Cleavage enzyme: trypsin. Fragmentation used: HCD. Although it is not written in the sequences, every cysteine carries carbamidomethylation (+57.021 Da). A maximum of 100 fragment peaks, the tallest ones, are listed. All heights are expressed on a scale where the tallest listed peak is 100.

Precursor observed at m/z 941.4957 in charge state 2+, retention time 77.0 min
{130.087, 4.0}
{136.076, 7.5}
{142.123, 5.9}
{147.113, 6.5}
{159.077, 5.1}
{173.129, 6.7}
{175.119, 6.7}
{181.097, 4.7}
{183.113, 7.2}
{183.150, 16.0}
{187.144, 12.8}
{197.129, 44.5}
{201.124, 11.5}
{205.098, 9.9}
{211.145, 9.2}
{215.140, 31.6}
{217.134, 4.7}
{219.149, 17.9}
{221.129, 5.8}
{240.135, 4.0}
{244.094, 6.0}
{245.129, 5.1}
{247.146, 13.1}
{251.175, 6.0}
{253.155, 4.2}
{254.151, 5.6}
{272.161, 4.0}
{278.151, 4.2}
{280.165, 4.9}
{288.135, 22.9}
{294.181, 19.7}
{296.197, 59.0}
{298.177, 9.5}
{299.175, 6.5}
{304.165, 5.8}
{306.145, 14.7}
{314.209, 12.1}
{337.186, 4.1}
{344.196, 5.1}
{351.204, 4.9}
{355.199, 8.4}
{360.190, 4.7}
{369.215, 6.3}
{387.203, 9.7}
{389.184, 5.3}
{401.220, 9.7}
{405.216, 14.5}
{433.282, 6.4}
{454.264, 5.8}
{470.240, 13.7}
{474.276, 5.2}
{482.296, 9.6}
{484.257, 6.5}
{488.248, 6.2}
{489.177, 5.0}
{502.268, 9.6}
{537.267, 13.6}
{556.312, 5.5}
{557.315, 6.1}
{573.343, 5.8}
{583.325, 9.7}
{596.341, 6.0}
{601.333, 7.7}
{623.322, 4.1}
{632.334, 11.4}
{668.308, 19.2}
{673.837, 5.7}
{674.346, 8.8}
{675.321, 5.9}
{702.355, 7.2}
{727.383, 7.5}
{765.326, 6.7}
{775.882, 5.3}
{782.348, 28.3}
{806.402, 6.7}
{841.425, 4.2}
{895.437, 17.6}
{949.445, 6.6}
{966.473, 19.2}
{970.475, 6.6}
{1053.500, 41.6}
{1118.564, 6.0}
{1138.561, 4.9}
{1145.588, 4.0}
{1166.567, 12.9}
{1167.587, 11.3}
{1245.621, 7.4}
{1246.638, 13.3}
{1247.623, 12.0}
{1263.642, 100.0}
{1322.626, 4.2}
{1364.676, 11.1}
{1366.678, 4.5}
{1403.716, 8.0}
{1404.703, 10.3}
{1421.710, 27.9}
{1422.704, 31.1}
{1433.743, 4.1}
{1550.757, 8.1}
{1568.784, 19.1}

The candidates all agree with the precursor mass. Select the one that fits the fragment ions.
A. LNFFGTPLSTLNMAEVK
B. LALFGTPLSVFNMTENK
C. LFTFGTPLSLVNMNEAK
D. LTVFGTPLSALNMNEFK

Selected: D, LTVFGTPLSALNMNEFK.

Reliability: 0.99
Peak assignments: 130.087 -> y1-NH3, 147.113 -> y1, 159.077 -> internal-GT, 173.129 -> internal-TV-CO, 183.113 -> internal-TV-H2O, 183.150 -> internal-PL-CO, 187.144 -> a2, 197.129 -> b2-H2O, 201.124 -> internal-TV, 205.098 -> internal-FG, 211.145 -> internal-PL, 215.140 -> b2, 219.149 -> internal-VF-CO, 244.094 -> internal-NE, 247.146 -> internal-VF, 254.151 -> internal-LSA-H2O, 272.161 -> internal-LSA, 280.165 -> internal-PLS-H2O, 288.135 -> internal-FGT-H2O, 294.181 -> y2, 296.197 -> b3-H2O, 298.177 -> internal-PLS, 304.165 -> internal-VFG, 306.145 -> internal-FGT, 314.209 -> b3, 369.215 -> internal-GTPL, 405.216 -> y3-H2O, 482.296 -> internal-PLSAL, 489.177 -> internal-NMNE, 537.267 -> y4, 596.341 -> internal-PLSALN, 601.333 -> b6-H2O, 623.322 -> y11-H2O++, 632.334 -> y11++, 668.308 -> y5, 673.837 -> y12-H2O++, 702.355 -> y13-H2O++, 765.326 -> y6-NH3, 775.882 -> y14-H2O++, 782.348 -> y6, 895.437 -> y7, 949.445 -> y8-NH3, 966.473 -> y8, 1053.500 -> y9, 1245.621 -> y11-H2O, 1263.642 -> y11, 1364.676 -> y12, 1403.716 -> y13-H2O, 1404.703 -> y13-NH3, 1421.710 -> y13, 1422.704 -> y13 isotope, 1550.757 -> y14-H2O, 1568.784 -> y14